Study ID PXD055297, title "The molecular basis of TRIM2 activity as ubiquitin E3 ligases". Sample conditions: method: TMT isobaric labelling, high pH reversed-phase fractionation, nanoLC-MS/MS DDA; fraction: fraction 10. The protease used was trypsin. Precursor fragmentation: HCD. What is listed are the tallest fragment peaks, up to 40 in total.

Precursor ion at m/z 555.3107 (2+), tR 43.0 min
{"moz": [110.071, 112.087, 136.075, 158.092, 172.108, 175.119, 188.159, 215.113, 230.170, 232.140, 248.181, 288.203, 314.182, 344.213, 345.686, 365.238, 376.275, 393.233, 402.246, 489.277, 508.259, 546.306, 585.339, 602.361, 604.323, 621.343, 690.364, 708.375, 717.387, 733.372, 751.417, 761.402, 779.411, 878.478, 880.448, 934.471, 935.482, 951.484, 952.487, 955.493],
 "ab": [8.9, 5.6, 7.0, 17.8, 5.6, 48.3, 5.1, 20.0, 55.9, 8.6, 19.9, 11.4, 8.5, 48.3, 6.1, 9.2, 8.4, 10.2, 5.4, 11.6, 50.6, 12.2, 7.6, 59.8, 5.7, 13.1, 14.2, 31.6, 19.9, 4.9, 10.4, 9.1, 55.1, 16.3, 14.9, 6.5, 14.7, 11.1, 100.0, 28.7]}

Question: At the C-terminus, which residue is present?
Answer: Arginine, R.

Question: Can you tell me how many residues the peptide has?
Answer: It has 7 residues.

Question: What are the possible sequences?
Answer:
1) (+229.16)-YDLSNLR: very high, 99%

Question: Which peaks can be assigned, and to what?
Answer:
602.361,y5
230.170,tag ion
508.259,b2
175.119,y1
708.375,b4
717.387,y6
158.092,y1-NH3
690.364,b4-H2O
621.343,b3
546.306,precursor-H2O 2+
489.277,y4
288.203,y2
393.233,b1
365.238,a1
585.339,y5-NH3
136.075,imm. Y
112.087,imm. R-NH3
402.246,y3